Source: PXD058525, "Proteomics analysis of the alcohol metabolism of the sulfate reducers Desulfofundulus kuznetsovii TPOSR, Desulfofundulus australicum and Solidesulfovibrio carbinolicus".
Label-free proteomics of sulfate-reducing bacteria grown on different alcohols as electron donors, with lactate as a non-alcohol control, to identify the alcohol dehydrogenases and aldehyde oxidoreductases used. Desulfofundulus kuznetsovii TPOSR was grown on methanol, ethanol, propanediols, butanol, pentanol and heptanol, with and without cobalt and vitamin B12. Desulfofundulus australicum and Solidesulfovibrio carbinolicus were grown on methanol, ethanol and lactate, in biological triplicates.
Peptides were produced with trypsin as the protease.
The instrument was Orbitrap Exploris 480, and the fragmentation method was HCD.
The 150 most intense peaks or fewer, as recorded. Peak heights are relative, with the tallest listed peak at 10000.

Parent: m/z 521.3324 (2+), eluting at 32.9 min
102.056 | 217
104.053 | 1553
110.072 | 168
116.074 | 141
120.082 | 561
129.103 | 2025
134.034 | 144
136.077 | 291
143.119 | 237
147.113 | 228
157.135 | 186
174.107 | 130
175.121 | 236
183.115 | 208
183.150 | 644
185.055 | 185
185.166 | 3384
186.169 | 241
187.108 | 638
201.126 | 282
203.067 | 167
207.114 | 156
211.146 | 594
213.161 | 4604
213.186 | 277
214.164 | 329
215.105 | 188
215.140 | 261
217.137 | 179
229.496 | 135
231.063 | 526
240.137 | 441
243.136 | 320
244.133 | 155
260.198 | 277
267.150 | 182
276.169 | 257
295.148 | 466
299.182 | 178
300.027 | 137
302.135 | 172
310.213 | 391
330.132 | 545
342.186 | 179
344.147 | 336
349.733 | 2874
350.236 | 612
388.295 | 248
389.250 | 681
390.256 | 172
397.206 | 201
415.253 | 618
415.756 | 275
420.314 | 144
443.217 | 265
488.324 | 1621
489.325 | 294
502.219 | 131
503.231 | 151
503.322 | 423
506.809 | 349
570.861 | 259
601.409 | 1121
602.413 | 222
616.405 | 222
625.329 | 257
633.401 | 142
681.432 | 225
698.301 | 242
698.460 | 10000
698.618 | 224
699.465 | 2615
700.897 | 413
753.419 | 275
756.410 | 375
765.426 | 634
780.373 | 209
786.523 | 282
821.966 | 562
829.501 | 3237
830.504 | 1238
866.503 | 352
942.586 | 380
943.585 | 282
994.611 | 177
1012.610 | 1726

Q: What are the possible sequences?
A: VLMPLVITR - 99%

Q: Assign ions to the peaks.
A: imm(M) at 104.053, y1 at 175.121, internal-PL-CO at 183.150, a2 at 185.166, a2 13C at 186.169, internal-PL at 211.146, b2 at 213.161, b2 13C at 214.164, internal-IT at 215.140, y2 at 276.169, internal-PLV at 310.213, internal-LMP at 342.186, y6^2 at 349.733, y6^2 13C at 350.236, y3 at 389.250, y3 13C at 390.256, y7^2 at 415.253, y7^2 13C at 415.756, y4 at 488.324, y4 13C at 489.325, y5 at 601.409, y5 13C at 602.413, y6-NH3 at 681.432, y6 at 698.460, y6 13C at 699.465, y7 at 829.501, y7 13C at 830.504, y8 at 942.586, y8 13C at 943.585
Probably mixed in: IDDVLEMEKPEGLIDKLK (4+), giving y1 at 147.113, y2 at 260.198, b3 at 344.147, y3 at 388.295, b4 at 443.217, y4 at 503.322, y5 at 616.405, y9 at 1012.610